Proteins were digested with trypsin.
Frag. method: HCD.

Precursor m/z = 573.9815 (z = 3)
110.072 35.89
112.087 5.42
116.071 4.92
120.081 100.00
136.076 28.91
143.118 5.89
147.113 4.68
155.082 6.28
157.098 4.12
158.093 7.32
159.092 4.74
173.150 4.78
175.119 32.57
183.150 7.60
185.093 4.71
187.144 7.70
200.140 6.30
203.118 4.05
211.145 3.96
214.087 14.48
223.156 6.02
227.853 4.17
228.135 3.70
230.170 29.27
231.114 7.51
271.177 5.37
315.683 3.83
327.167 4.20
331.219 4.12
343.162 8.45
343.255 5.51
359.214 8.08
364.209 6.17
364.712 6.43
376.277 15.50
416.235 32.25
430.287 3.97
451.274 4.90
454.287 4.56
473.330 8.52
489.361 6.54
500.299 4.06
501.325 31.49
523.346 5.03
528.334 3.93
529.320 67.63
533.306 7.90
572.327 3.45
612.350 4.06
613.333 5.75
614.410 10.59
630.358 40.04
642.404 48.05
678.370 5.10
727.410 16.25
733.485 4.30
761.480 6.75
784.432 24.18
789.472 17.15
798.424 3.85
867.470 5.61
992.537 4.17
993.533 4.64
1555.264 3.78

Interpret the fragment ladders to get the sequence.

The precursor has m/z 573.9815 and charge 3+, which gives a neutral mass of 1718.923 Da.

The y series goes from the C-terminus, and its starting value is water plus a proton (19.018):
y1 175.119: +156.101 = R
y 533.306: +358.187 = an unresolved gap
y 630.358: +97.052 = P
y 727.410: +97.052 = P
y 784.432: +57.022 = G
MH+ exceeds the last y ion by 935.50, corresponding to an unresolved gap

Reading the b ions from the N-terminus, with a proton (1.007) as the start:
b1 359.214: +358.207 = E with the terminal +229.16
b2 416.235: +57.021 = G
b3 529.320: +113.085 = L/I
b4 642.404: +113.084 = L/I
b5 789.472: +147.068 = F
b7 993.533: +204.061 = a gap that may be G + M(+15.99) (this step gives no order)

The complement of y 784.432 lies 147.03 from b 789.472: M(+15.99)

Together the steps give (tmt)-EGLLFM(ox)GPP[358.187 Da]R, with each open stretch written as its mass. Read L as L or I.

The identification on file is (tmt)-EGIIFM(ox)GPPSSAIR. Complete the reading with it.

Gap 358.187 -> SSAI (358.185)
The whole peptide comes to 1718.923 Da, against 1718.923 measured.

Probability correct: 99%
Marked peaks: immonium R-NH3 (112.087), immonium F (120.081), GP internal (155.082), PS-CO internal (157.098), y1-NH3 (158.093), y1 (175.119), PS internal (185.093), tag ion (230.170), y2-NH3 (271.177), y6^2 (315.683), a1 (331.219), PSSA internal (343.162), b1 (359.214), y7^2 (364.209), b2 (416.235), a3 (501.325), b3 (529.320), y5 (533.306), y6-H2O (612.350), y6-NH3 (613.333), a4 (614.410), y6 (630.358), b4 (642.404), y7 (727.410), a5 (761.480), y8 (784.432), b5 (789.472), y9-CH4SO (867.470), b7 (993.533)